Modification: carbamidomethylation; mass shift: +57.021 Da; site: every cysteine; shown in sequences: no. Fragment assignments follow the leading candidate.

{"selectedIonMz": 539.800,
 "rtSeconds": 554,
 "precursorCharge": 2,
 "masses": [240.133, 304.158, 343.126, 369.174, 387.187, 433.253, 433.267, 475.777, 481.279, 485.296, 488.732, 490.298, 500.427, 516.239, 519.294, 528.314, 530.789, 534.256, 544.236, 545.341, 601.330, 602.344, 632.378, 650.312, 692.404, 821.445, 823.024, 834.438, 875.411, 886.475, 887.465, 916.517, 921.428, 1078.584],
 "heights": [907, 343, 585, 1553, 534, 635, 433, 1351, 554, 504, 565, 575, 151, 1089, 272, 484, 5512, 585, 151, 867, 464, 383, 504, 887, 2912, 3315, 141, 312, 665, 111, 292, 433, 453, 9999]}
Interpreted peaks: y2 = 304.158, y4 = 545.341, y5 = 692.404, y6 = 821.445, b3 = 387.187, b4 = 534.256, y4-NH3 = 528.314, b2-H2O = 240.133, b3-H2O = 369.174, b4-H2O = 516.239, b7-H2O = 886.475, b7-NH3 = 887.465, precursor-H2O 2+ = 530.789, precursor = 1078.584
Ranking:
1) EKEFIKER [0.99]
Backbone bonds with an ion: 4 of 7
Precursor neutral mass: 1077.585 Da

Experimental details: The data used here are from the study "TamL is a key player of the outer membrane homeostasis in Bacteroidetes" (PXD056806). Sample source (organism): Flavobacterium johnsoniae. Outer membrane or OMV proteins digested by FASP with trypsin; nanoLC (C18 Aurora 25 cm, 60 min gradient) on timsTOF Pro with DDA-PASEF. Sample details: medium: CYE medium. The peptides result from digestion with trypsin. Spectra from timsTOF Pro.